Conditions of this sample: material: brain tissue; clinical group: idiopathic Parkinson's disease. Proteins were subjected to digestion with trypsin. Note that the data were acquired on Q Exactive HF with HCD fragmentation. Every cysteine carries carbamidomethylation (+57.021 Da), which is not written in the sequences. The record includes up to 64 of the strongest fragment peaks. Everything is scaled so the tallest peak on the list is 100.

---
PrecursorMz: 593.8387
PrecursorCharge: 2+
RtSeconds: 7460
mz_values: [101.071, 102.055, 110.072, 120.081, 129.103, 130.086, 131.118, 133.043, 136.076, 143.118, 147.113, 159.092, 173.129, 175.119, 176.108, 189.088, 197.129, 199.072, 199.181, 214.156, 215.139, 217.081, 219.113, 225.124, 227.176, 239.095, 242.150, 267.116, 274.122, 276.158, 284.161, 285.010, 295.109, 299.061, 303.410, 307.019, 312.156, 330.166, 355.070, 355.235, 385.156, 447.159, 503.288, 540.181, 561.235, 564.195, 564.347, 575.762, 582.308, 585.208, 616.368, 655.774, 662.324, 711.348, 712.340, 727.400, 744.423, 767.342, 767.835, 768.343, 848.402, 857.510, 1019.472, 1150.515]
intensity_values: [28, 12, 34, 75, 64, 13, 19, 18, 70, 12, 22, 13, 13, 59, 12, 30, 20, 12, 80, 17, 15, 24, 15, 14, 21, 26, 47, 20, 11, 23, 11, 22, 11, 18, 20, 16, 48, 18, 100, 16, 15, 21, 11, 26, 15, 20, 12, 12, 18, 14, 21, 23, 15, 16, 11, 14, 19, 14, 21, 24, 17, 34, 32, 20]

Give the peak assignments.
101.07 = immonium Q, 102.06 = immonium E, 189.09 = a2, 199.07 = b2-H2O, 217.08 = b2, 276.16 = y2, 312.16 = b3-H2O, 330.17 = b3, 503.29 = y4, 616.37 = y5, 727.40 = y6-NH3, 744.42 = y6, 857.51 = y7

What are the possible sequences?
DTILQLNLKE (confidence 0.99)

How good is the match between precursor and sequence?
m/z (calc) = 593.8375; error = +2.0 ppm.

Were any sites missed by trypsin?
Count: 1. Location: after K9.

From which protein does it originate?
Guanine nucleotide-binding protein subunit alpha-11 (GNA11, P29992), residues 346 to 355 (other genes whose proteins hold it: 1).

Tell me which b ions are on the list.
b2 and b3.